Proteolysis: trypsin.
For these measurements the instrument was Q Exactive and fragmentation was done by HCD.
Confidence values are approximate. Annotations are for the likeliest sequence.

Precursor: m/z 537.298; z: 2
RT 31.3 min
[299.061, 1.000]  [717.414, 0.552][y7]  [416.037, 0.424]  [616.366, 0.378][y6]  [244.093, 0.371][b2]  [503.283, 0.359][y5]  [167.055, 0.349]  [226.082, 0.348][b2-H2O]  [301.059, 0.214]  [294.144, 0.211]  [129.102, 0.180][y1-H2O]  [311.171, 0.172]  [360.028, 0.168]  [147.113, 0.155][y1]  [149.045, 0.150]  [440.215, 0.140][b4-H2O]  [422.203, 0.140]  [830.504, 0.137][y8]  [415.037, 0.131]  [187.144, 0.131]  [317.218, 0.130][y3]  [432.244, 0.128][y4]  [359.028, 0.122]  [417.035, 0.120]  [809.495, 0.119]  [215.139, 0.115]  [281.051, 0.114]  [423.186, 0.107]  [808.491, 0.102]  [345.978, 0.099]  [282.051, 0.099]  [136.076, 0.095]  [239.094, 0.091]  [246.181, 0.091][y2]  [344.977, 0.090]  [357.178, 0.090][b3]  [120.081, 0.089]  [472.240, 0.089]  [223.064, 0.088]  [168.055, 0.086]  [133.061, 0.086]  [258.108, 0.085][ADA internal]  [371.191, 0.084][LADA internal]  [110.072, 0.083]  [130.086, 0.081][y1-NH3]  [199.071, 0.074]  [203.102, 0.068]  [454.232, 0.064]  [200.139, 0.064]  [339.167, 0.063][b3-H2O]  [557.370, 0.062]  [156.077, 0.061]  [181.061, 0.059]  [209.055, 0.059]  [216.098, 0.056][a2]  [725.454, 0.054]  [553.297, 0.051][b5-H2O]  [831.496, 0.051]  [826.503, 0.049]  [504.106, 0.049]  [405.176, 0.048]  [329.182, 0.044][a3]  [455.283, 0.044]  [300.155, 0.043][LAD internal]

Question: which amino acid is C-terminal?
K (lysine).

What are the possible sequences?
ENITLADAVK, near certain, 99%

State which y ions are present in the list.
y1, y2, y3, y4, y5, y6, y7 and y8.